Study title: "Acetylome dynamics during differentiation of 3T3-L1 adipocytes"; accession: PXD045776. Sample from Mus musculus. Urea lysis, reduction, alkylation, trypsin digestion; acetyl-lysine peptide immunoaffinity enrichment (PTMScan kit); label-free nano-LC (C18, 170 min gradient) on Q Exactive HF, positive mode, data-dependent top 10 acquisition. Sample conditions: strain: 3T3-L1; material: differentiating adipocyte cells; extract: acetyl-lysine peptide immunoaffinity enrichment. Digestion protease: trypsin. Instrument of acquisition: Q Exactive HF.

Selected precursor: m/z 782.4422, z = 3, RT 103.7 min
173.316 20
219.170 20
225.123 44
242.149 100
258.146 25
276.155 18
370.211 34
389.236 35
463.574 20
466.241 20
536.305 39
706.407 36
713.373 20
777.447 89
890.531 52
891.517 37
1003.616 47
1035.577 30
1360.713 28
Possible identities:
  GISHLASYLTPTTIK(prop)LLFGEK - tentative, 40%
Measured neutral mass: 2344.305 Da
Ions assigned: 276.155 -> y2 | 706.407 -> y6 | 890.531 -> y7 | 1003.616 -> y8 | 258.146 -> b3 | 1035.577 -> b19^2